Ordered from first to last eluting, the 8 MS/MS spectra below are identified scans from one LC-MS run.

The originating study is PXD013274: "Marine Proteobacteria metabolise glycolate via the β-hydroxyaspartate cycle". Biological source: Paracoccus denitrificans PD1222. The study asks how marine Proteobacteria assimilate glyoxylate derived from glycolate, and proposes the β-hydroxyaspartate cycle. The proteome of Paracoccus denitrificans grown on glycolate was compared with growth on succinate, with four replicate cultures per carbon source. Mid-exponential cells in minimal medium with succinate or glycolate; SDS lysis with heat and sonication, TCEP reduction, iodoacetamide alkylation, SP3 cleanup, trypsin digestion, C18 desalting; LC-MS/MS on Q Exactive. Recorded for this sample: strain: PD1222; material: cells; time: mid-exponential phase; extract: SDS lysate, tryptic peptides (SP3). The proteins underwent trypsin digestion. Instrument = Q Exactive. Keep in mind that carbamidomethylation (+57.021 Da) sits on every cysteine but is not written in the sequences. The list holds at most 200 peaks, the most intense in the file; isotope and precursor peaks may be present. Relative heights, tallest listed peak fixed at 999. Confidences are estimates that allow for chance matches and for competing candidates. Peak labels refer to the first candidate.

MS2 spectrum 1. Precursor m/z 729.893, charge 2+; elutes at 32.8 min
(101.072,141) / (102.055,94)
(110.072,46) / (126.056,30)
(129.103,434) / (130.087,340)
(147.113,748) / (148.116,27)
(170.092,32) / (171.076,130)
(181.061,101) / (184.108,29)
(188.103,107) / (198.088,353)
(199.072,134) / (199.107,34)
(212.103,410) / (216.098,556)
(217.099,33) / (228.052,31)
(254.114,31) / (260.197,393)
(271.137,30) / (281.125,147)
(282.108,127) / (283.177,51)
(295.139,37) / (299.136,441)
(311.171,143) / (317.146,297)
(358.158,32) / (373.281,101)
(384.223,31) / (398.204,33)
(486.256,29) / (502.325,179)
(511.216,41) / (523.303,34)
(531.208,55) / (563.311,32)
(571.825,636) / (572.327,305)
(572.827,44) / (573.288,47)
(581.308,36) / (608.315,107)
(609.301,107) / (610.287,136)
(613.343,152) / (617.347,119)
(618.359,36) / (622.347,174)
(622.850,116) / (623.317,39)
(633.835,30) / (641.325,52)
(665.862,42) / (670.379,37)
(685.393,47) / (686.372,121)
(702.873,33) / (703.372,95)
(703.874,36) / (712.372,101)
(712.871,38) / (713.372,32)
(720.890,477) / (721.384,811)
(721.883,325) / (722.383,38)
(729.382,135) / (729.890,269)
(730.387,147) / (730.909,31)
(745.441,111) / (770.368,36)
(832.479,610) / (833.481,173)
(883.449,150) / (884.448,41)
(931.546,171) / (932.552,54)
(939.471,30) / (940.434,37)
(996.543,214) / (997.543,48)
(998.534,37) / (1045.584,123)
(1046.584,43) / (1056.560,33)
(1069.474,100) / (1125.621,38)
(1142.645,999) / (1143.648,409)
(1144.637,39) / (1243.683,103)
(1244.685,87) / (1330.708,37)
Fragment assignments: y(1)+ +K = 147.113, y(2)+ +L = 260.197, y(3)+ +L = 373.281, y(4)+ +E = 502.325, y(5)+ +D = 617.347, y(6)+ +K = 745.441, y(7)+ +S = 832.479, y(8)+ +V = 931.546, y(9)+ +N = 1045.584, y(9)++ = 523.303, y(10)+ +P = 1142.645, y(10)++ = 571.825, y(11)+ +T = 1243.683, y(11)++ = 622.347, y(12)+ +S = 1330.708, y(12)++ = 665.862, b(2)+ +QS = 216.098, b(3)+ +T = 317.146, y(1)-H2O+ = 129.103, y(1)-NH3+ = 130.087, y(10)-NH3+ = 1125.621, y(10)-NH3++ = 563.311, y(11)-H2O++ = 613.343, b(2)-H2O+ = 198.088, b(2)-NH3+ = 199.072, b(3)-H2O+ = 299.136, b(5)-NH3+ = 511.216, b(6)-H2O+ = 609.301, b(6)-NH3+ = 610.287, b(9)-NH3+ = 940.434, b(10)-NH3+ = 1069.474, a(1)+ = 101.072, a(2)+ = 188.103, precursor-H2O++ = 720.890, precursor-NH3++ = 721.384, precursor++ = 729.890, PN-CO internal = 184.108, TP internal = 199.107, PN internal = 212.103, PNV internal = 311.171, DEL internal = 358.158, PNVS internal = 398.204, KDEL internal = 486.256, PNVSKD internal = 641.325, E immonium = 102.055, y(1)+ iso1 = 148.116, b(2)+ iso1 = 217.099, y(10)++ iso1 = 572.327, y(10)++ iso2 = 572.827, y(11)++ iso1 = 622.850, precursor-NH3++ iso1 = 721.883, precursor-NH3++ iso2 = 722.383, precursor++ iso1 = 730.387, y(7)+ iso1 = 833.481, y(8)+ iso1 = 932.552, y(9)+ iso1 = 1046.584, y(10)+ iso1 = 1143.648, y(11)+ iso1 = 1244.685
Rank 1: QSTPNVSKDELLK
Confidence: 99%

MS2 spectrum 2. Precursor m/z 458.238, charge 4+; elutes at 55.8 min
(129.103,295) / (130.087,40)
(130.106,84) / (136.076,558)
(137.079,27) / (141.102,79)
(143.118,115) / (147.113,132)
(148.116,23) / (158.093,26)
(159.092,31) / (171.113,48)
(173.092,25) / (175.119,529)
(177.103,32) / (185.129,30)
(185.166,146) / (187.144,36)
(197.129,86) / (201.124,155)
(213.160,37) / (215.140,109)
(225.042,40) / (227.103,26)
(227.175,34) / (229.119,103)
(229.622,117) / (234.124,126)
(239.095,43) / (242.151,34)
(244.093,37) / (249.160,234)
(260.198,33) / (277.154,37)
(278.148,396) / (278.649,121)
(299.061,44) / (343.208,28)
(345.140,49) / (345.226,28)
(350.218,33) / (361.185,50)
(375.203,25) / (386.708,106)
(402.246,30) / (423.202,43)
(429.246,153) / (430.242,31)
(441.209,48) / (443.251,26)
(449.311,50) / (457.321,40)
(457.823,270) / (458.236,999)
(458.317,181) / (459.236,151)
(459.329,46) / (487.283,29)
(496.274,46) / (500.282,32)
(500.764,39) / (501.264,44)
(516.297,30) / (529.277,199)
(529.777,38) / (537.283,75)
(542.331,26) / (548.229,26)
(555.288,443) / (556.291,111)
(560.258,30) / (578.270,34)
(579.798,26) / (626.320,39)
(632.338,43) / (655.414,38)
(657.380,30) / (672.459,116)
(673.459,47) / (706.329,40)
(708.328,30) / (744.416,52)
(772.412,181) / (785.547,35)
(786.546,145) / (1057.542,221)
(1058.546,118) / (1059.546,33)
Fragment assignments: y(1)+ +R = 175.119, y(3)+ +AD = 361.185, y(4)++ +P = 229.622, y(5)+ +P = 555.288, y(5)++ = 278.148, y(6)+ +A = 626.320, b(2)+ +VI = 213.160, b(3)+ +H = 350.218, b(4)+ +H = 487.283, b(6)+ +GI = 657.380, b(7)+ +D = 772.412, b(7)++ = 386.708, b(8)++ +I = 443.251, b(9)++ +D = 500.764, b(10)+ +G = 1057.542, b(10)++ = 529.277, y(1)-NH3+ = 158.093, y(4)-NH3+ = 441.209, y(5)-H2O+ = 537.283, y(11)-H2O++ = 578.270, a(2)+ = 185.166, a(7)+ = 744.416, precursor++++ = 458.236, GI-CO internal = 143.118, GI internal = 171.113, ID-CO internal = 201.124, ID internal = 229.119, y(5)++ iso1 = 278.649, b(9)++ iso1 = 501.264, b(10)++ iso1 = 529.777, y(5)+ iso1 = 556.291, b(10)+ iso1 = 1058.546, b(10)+ iso2 = 1059.546
Rank 1: VIHHGIDIDGFAPPADR
Confidence: 99%

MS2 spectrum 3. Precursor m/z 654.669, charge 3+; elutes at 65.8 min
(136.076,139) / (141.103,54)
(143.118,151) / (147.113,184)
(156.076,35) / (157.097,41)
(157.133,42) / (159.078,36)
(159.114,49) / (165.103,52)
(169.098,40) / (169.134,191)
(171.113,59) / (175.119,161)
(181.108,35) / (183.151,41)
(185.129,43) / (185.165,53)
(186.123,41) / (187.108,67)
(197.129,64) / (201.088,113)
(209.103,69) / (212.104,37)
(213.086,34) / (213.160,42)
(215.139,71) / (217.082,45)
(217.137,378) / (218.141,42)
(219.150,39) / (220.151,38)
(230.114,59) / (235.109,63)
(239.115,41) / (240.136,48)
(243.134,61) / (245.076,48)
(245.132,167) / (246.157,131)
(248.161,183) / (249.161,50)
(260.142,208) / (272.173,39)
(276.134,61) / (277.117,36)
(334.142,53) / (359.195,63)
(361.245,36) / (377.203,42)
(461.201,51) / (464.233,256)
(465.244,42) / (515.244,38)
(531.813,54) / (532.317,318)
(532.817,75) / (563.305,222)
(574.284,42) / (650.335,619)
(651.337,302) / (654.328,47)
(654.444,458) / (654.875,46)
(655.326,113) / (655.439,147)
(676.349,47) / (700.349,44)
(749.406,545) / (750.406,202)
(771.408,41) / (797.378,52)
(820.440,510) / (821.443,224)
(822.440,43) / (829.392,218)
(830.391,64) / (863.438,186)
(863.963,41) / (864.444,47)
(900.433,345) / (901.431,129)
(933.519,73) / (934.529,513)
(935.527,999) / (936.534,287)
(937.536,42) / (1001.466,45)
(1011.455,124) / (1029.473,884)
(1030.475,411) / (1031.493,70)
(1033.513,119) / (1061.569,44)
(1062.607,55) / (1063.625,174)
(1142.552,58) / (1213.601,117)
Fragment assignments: y(1)+ +K = 147.113, y(2)+ +T = 248.161, y(3)+ +E = 377.203, y(4)+ +S = 464.233, y(5)+ +V = 563.305, y(6)+ +S = 650.335, y(7)+ +V = 749.406, y(8)+ +A = 820.440, y(9)+ +I = 933.519, b(6)+ = 700.349, b(7)+ +E = 829.392, b(8)+ +A = 900.433, b(9)+ +E = 1029.473, b(9)++ = 515.244, b(10)+ +I = 1142.552, b(11)+ +A = 1213.601, y(3)-H2O+ = 359.195, b(3)-H2O++ = 169.134, b(9)-H2O+ = 1011.455, AV-CO internal = 143.118, IA-CO internal = 157.133, VS-CO internal = 159.114, VS-H2O internal = 169.098, AV internal = 171.113, IA internal = 185.129, VS internal = 187.108, EA internal = 201.088, EI-CO internal = 215.139, SE internal = 217.082, EI internal = 243.134, DE internal = 245.076, y(2)+ iso1 = 249.161, y(6)+ iso1 = 651.337, y(7)+ iso1 = 750.406, y(8)+ iso1 = 821.443, y(8)+ iso2 = 822.440, b(7)+ iso1 = 830.391, b(8)+ iso1 = 901.431, b(9)+ iso1 = 1030.475
Rank 1: KLLDDDEAEIAVSVSETK
Confidence: 99%

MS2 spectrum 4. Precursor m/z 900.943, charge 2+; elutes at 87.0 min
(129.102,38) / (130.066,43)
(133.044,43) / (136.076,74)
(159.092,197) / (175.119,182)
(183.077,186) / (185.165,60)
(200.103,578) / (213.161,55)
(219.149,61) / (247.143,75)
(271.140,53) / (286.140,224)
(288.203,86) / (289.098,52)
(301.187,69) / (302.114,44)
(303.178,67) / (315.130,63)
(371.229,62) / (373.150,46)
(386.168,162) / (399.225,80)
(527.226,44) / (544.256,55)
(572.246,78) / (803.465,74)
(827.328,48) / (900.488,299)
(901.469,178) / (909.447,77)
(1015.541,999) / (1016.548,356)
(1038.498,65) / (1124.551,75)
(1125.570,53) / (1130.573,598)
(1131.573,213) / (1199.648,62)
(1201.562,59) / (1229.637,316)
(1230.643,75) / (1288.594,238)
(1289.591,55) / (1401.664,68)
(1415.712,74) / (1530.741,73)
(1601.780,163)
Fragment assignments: y(1)+ +R = 175.119, y(2)+ +L = 288.203, y(7)+ = 803.465, y(9)+ +PD = 1015.541, y(10)+ +D = 1130.573, y(11)+ +V = 1229.637, y(12)+ +W = 1415.712, y(13)+ +D = 1530.741, y(14)+ +A = 1601.780, b(2)+ +AQ = 200.103, b(3)+ +A = 271.140, b(4)+ +D = 386.168, b(5)+ +W = 572.246, b(2)-NH3+ = 183.077, DW internal = 302.114, QAD internal = 315.130, ADW internal = 373.150, W immonium = 159.092, y(9)+ iso1 = 1016.548, y(10)+ iso1 = 1131.573, y(11)+ iso1 = 1230.643
Rank 1: AQADWVDPDTTIAELR
Confidence: 99%

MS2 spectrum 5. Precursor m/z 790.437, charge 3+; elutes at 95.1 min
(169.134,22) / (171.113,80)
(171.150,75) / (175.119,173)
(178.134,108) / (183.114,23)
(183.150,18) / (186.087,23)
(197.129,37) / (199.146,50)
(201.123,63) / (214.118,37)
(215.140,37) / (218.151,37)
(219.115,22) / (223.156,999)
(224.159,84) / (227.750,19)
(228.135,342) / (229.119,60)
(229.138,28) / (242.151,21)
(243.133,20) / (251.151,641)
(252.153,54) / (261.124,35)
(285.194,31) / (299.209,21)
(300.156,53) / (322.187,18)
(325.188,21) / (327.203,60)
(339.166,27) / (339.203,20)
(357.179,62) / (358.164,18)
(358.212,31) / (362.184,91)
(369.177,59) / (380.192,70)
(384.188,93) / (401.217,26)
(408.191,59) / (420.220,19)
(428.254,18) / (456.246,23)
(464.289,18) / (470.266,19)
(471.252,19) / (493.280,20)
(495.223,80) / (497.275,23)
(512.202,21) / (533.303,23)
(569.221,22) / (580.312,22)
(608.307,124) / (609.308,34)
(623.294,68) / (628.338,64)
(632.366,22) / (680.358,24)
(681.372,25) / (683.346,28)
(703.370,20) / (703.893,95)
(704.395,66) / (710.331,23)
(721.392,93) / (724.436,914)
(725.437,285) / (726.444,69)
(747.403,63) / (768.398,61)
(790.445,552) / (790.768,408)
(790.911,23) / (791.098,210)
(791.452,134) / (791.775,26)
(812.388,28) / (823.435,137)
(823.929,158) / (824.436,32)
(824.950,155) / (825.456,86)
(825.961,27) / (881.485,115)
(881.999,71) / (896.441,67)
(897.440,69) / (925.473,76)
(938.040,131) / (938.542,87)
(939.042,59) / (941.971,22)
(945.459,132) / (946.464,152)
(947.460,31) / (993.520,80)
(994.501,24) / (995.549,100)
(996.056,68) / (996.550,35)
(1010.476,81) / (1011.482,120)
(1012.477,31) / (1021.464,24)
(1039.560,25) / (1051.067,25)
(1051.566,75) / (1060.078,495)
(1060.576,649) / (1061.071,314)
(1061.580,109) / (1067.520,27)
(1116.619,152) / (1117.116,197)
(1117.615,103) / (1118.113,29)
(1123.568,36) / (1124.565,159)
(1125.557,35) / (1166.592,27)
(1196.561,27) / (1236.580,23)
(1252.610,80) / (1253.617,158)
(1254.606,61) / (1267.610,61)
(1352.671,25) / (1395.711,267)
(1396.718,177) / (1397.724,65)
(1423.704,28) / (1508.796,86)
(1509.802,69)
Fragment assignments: y(1)+ +R = 175.119, y(3)+ +PE = 401.217, y(6)+ +PLL = 724.436, y(9)+ +PGD = 993.520, y(9)++ = 497.275, y(13)++ = 703.893, y(14)++ +E = 768.398, y(15)++ +L = 824.950, y(16)++ +I = 881.485, y(17)++ +L = 938.040, y(18)++ +D = 995.549, y(19)++ +E = 1060.078, y(20)++ +I = 1116.619, b(2)+ +HI = 251.151, b(3)+ +E = 380.192, b(4)+ +D = 495.223, b(5)+ +L = 608.307, b(6)+ +I = 721.392, b(15)++ = 823.435, y(3)-NH3+ = 384.188, y(19)-H2O++ = 1051.067, y(19)-NH3++ = 1051.566, b(3)-H2O+ = 362.184, b(6)-H2O+ = 703.370, b(12)-NH3++ = 680.358, a(2)+ = 223.156, a(5)+ = 580.312, SL-H2O internal = 183.114, SL internal = 201.123, IE-CO internal = 215.140, DL internal = 229.119, IE internal = 243.133, LEG internal = 300.156, IED internal = 358.164, a(2)+ iso1 = 224.159, b(2)+ iso1 = 252.153, b(5)+ iso1 = 609.308, y(13)++ iso1 = 704.395, y(6)+ iso1 = 725.437, y(6)+ iso2 = 726.444, y(15)++ iso1 = 825.456, y(15)++ iso2 = 825.961, y(17)++ iso1 = 938.542, y(17)++ iso2 = 939.042, y(18)++ iso1 = 996.056, y(18)++ iso2 = 996.550, y(19)++ iso1 = 1060.576, y(19)++ iso2 = 1061.071, y(19)++ iso3 = 1061.580, y(20)++ iso1 = 1117.116, y(20)++ iso2 = 1117.615, y(20)++ iso3 = 1118.113
Rank 1: HIEDLILEGSLRPGDPLLPER
Confidence: 90%

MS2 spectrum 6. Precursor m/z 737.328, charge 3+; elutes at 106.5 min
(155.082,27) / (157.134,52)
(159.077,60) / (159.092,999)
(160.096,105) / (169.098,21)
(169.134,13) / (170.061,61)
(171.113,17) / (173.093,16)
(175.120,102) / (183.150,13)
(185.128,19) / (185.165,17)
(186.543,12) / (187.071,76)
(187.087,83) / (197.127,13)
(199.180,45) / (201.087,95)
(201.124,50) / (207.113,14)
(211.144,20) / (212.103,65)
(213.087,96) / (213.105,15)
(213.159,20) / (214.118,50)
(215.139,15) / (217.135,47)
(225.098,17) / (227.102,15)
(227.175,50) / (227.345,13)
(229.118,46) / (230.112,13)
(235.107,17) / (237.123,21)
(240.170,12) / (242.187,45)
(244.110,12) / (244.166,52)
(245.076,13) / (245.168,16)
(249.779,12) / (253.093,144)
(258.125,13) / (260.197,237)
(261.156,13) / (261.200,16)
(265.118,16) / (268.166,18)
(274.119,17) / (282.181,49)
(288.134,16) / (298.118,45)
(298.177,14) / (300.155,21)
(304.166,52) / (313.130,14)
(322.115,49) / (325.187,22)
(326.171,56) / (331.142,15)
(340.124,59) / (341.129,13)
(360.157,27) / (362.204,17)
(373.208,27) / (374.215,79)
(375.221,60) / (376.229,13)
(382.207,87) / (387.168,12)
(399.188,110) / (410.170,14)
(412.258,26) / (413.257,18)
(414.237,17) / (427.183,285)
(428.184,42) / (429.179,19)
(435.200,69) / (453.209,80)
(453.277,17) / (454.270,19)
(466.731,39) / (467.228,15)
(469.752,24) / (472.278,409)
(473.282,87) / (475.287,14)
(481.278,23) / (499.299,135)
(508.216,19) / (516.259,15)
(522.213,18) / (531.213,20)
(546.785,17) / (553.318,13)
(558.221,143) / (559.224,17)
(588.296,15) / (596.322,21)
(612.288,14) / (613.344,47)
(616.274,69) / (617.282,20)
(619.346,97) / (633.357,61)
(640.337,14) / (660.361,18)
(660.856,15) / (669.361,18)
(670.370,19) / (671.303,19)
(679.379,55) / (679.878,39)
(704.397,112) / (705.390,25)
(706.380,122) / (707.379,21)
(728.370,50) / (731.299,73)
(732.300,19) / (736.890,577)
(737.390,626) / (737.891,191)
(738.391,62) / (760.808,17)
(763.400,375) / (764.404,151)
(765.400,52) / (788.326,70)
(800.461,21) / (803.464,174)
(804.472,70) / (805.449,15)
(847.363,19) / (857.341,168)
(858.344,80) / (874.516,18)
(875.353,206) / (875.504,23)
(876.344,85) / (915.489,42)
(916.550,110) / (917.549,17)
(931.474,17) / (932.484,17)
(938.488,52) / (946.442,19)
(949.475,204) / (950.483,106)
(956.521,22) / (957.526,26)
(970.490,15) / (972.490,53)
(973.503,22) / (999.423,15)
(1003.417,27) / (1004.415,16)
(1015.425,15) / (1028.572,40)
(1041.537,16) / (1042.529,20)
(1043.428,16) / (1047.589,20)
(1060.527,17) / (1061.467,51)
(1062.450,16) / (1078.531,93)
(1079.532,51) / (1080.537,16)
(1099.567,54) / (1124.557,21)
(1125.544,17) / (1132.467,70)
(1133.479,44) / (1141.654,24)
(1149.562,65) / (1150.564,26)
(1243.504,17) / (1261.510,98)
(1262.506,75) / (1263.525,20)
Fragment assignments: y(2)+ +LK = 260.197, y(4)+ +PD = 472.278, y(5)+ +F = 619.346, y(6)+ +S = 706.380, y(7)+ +G = 763.400, y(7)++ = 382.207, y(8)+ +W = 949.475, y(9)+ +E = 1078.531, y(10)+ +A = 1149.562, b(2)+ +DH = 253.093, b(3)+ +S = 340.124, b(4)+ +L = 453.209, b(5)+ +Y = 616.274, b(6)+ +D = 731.299, b(7)+ +G = 788.326, b(8)+ +S = 875.353, b(9)++ +W = 531.213, b(10)+ +A = 1132.467, b(11)+ +E = 1261.510, y(2)-H2O+ = 242.187, y(4)-H2O+ = 454.270, y(8)-H2O+ = 931.474, y(8)-NH3++ = 466.731, y(9)-H2O+ = 1060.527, b(3)-H2O+ = 322.115, b(4)-H2O+ = 435.200, b(8)-H2O+ = 857.341, b(8)-H2O++ = 429.179, b(9)-H2O+ = 1043.428, b(9)-H2O++ = 522.213, b(11)-H2O+ = 1243.504, a(2)+ = 225.098, a(8)+ = 847.363, AE-CO internal = 173.093, AE internal = 201.087, SL internal = 201.124, SF-CO internal = 207.113, PD internal = 213.087, DL internal = 229.118, SF internal = 235.107, WG internal = 244.110, WA internal = 258.125, SW internal = 274.119, GSW-H2O internal = 313.130, PDL internal = 326.171, GSW internal = 331.142, FPD internal = 360.157, WAE internal = 387.168, W immonium = 159.092, W immonium iso1 = 160.096, y(2)+ iso1 = 261.200, b(3)+ iso1 = 341.129, y(8)-NH3++ iso1 = 467.228, y(4)+ iso1 = 473.282, b(5)+ iso1 = 617.282, y(6)+ iso1 = 707.379, b(6)+ iso1 = 732.300, y(7)+ iso1 = 764.404, b(8)-H2O+ iso1 = 858.344, y(8)-H2O+ iso1 = 932.484, y(8)+ iso1 = 950.483, y(9)+ iso1 = 1079.532, y(9)+ iso2 = 1080.537, b(10)+ iso1 = 1133.479, y(10)+ iso1 = 1150.564, b(11)+ iso1 = 1262.506
Rank 1: DHSLYDGSWAEWGSFPDLK
Confidence: 90%

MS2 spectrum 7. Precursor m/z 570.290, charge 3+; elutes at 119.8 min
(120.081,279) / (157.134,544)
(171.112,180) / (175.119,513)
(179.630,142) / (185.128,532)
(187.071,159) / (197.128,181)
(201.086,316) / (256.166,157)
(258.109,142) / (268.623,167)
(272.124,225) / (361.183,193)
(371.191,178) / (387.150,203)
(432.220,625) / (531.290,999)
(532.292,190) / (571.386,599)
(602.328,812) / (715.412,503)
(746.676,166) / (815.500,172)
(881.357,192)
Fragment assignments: y(1)+ +R = 175.119, y(3)+ +AD = 361.183, y(4)+ +A = 432.220, y(5)+ +V = 531.290, y(6)+ +A = 602.328, y(7)+ +L = 715.412, LA-CO internal = 157.134, GI internal = 171.112, LA internal = 185.128, AD internal = 187.071, AAD internal = 258.109, F immonium = 120.081, y(5)+ iso1 = 532.292
Rank 1: TFNCGIGMILAVAADR
Confidence: 90%

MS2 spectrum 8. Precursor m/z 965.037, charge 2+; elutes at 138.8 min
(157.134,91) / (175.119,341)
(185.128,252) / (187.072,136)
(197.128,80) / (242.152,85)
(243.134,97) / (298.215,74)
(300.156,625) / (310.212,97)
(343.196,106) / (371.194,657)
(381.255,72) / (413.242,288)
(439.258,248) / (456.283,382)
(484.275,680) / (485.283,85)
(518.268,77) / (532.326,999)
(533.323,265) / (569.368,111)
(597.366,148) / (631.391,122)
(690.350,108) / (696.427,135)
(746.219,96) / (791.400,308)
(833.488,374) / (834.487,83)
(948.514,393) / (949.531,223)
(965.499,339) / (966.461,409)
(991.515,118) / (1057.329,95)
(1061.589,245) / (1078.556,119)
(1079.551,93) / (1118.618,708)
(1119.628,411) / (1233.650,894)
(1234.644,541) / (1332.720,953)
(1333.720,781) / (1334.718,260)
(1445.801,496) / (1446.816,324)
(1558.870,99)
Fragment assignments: y(1)+ +R = 175.119, y(4)+ +PLF = 532.326, y(5)+ +V = 631.391, y(7)+ +TT = 833.488, y(8)+ +D = 948.514, y(9)+ +I = 1061.589, y(10)+ +G = 1118.618, y(11)+ +D = 1233.650, y(12)+ +V = 1332.720, y(13)+ +I = 1445.801, y(14)+ +L = 1558.870, b(2)+ +AL = 185.128, b(3)+ +G = 242.152, b(4)+ +E = 371.194, b(5)+ +L = 484.275, b(6)+ +I = 597.366, b(7)+ +V = 696.427, a(2)+ = 157.134, a(4)+ = 343.196, a(5)+ = 456.283, a(6)+ = 569.368, GE internal = 187.072, VP internal = 197.128, EL internal = 243.134, LGE internal = 300.156, VPL internal = 310.212, LGEL internal = 413.242, y(7)+ iso1 = 834.487, y(10)+ iso1 = 1119.628, y(11)+ iso1 = 1234.644, y(12)+ iso1 = 1333.720, y(12)+ iso2 = 1334.718, y(13)+ iso1 = 1446.816
Rank 1: ALGELIVDGIDTTVPLFR
Confidence: 99%